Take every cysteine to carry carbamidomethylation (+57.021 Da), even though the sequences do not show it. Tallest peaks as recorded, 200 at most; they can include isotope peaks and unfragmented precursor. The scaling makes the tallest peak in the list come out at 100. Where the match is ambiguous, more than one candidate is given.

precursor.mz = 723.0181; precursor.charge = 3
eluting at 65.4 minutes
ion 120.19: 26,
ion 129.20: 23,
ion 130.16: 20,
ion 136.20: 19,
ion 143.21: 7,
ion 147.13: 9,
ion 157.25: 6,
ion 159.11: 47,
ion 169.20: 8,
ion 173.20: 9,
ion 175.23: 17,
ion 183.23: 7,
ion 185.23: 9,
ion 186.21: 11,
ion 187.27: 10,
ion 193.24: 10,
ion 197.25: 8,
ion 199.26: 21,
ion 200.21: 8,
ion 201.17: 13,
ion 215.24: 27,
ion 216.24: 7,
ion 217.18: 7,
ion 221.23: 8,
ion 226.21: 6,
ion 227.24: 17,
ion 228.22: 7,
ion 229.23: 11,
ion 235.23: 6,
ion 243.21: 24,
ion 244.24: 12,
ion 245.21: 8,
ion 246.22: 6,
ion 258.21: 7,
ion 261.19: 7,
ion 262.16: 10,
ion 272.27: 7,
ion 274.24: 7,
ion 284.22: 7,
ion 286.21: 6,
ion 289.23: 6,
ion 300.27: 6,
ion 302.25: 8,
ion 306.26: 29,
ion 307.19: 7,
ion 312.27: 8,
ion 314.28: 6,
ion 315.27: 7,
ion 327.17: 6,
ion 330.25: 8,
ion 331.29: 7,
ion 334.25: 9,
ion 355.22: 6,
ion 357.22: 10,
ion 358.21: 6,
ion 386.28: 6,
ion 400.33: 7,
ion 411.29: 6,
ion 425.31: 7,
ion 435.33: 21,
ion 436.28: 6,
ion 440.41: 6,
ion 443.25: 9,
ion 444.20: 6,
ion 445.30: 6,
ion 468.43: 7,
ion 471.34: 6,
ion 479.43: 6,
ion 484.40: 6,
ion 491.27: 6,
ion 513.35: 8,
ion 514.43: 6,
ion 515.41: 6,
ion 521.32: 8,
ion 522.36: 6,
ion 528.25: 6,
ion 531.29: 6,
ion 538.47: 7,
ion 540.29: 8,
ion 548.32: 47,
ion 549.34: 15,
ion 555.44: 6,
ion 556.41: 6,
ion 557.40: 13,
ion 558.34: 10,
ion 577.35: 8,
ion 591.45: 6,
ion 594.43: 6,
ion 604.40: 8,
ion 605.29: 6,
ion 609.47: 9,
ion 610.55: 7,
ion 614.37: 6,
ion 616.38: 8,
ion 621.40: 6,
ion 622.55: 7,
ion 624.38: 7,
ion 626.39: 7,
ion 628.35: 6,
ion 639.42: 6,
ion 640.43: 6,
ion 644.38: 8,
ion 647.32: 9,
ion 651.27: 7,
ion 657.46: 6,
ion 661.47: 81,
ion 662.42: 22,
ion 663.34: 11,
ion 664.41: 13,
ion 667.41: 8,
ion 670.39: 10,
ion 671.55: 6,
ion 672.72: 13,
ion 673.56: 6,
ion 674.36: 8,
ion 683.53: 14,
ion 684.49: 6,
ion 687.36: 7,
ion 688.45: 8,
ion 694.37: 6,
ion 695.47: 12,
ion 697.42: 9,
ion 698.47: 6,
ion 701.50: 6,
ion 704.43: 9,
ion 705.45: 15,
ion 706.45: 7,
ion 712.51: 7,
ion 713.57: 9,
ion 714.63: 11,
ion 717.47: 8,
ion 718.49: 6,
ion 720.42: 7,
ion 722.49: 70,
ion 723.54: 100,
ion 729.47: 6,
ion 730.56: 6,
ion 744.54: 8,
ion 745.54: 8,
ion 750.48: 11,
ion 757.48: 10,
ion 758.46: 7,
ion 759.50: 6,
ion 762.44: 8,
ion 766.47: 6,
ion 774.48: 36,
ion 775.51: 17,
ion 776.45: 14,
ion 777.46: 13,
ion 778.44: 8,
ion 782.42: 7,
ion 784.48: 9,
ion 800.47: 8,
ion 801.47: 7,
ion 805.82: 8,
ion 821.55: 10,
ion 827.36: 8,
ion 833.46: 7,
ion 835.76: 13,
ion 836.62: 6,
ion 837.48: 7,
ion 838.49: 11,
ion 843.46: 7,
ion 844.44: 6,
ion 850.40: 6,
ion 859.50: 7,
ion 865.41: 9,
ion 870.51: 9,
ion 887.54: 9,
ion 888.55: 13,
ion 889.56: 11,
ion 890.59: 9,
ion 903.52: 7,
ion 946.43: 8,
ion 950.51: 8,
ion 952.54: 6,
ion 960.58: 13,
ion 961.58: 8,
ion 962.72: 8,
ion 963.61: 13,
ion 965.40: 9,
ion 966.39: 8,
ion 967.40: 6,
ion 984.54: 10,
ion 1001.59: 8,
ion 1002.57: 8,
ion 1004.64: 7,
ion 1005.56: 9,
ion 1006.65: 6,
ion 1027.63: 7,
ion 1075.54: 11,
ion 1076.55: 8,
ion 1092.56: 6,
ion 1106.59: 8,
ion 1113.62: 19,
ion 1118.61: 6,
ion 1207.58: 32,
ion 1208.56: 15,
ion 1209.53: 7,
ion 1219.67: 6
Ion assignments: y1 +R at 175.23, y2 +M at 306.26, y3 +E at 435.33, y4 +I at 548.32, y5 +L at 661.47, y6 +L at 774.48, y7 +W at 960.58, y13^2+ at 870.51, y16^2+ +ENA at 1027.63, b2 +LE at 243.21, b3 +N at 357.22, b5 +AE at 557.40, b7 +KD at 800.47, b9 +YE at 1092.56, b10 +D at 1207.58, b11^2+ +W at 697.42, y2-NH3 at 289.23, y4-NH3 at 531.29, y5-NH3 at 644.38, y6-NH3 at 757.48, b4-NH3 at 411.29, b5-NH3 at 540.29, b6-H2O at 667.41, b7-H2O at 782.42, a2 at 215.24, a6 at 657.46, y8 or b9-NH3 at 1075.54, immonium Y at 136.20, immonium W at 159.11, y3 iso1 at 436.28, y4 iso1 at 549.34, y5 iso1 at 662.42, y6 iso1 at 775.51, y7 iso1 at 961.58, b10 iso1 at 1208.56
Best hit: LENAEKDYEDWLLIEMR (confident)
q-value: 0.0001; Protein match: Uncharacterized protein (A0A913WUE9); Position in protein: 367-383; Species: Exaiptasia diaphana

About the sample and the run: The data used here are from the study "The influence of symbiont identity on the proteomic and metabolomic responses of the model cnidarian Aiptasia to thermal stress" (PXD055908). Sample species: Exaiptasia diaphana. For digestion, trypsin was used. The mass spectrometer used was Orbitrap Fusion Lumos, with HCD as the fragmentation method. Fragments were measured at unit resolution, so match them within 0.5 m/z.